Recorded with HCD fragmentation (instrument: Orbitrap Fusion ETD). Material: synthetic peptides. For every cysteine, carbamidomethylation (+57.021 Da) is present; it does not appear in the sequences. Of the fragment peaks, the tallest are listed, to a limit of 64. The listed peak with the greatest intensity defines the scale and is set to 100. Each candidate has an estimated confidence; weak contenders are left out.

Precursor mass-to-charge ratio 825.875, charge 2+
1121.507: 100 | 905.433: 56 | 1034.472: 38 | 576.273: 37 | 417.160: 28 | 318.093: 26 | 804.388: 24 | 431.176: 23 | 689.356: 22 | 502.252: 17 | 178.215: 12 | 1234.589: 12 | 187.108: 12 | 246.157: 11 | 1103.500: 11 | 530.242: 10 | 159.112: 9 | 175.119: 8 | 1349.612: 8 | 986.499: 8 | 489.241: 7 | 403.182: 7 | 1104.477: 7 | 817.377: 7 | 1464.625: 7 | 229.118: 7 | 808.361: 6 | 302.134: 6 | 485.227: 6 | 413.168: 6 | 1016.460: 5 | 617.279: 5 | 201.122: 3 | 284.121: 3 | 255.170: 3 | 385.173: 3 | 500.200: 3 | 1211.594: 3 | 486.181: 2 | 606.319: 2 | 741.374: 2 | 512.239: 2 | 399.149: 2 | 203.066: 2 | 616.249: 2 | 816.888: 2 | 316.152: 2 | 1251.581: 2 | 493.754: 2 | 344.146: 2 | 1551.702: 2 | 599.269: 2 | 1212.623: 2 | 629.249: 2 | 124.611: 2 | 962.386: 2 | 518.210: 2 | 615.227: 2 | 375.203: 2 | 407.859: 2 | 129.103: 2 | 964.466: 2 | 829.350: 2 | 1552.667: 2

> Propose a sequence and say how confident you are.
VSDDLSETDISNEAR (confident)

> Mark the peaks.
y1 175.119, y2 246.157, y3 375.203, y4 489.241, y5 576.273, y6 689.356, y7 804.388, y8 905.433, y9 1034.472, y10 1121.507, y11 1234.589, y12 1349.612, b2 187.108, b3 302.134, b4 417.160, b5 530.242, b6 617.279, b9 962.386, y9-H2O 1016.460, y10-H2O 1103.500, y10-NH3 1104.477, b3-H2O 284.121, b4-H2O 399.149, b5-H2O 512.239, b6-H2O 599.269, b8-H2O 829.350, a2 159.112, a5 502.252, LS internal 201.122, SD internal 203.066, DL internal 229.118, DLS internal 316.152, SDD internal 318.093, DDL internal 344.146, SDDL internal 431.176

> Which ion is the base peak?
The peak at m/z 1121.507 is the ion y10, which here means the last 10 residues (SETDISNEAR), charge 1+.

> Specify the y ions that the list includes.
y1, y2, y3, y4, y5, y6, y7, y8, y9, y10, y11 and y12.